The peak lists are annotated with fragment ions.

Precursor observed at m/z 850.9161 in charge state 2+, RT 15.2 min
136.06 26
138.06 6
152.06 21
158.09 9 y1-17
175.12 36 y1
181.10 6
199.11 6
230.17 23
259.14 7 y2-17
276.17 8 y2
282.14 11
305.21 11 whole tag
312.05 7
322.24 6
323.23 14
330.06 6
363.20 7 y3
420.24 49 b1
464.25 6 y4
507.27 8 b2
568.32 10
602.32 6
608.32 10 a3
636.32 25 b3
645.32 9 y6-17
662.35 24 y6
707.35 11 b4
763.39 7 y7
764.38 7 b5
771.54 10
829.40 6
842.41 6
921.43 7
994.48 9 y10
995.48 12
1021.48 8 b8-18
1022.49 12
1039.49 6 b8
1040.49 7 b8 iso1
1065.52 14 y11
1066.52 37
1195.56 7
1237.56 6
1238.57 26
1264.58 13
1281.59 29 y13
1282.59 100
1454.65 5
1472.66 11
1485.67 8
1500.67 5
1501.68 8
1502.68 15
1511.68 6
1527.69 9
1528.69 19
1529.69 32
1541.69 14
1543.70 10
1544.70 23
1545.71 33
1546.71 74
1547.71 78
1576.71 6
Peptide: [+304.2071]-DSEAGSSTPTTSTR
Assignment confidence: 99%
Mods: a TMTpro tag on the N-terminus
Calculated monoisotopic mass: 1699.8185 Da
Explained intensity: 29%
Bonds covered: 11 of 13
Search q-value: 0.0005
From protein: SWI/SNF-related matrix-associated actin-dependent regulator of chromatin subfamily A member 4 (Smarca4, Q3TKT4)
Residues whose order the peaks leave open: P9-T10

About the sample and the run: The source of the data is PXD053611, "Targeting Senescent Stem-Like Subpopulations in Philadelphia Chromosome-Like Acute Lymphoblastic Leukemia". In terms of species, the sample is from Mus musculus. The proteins underwent trypsin digestion. Instrument used: Q Exactive HF. Fragmentation used: HCD.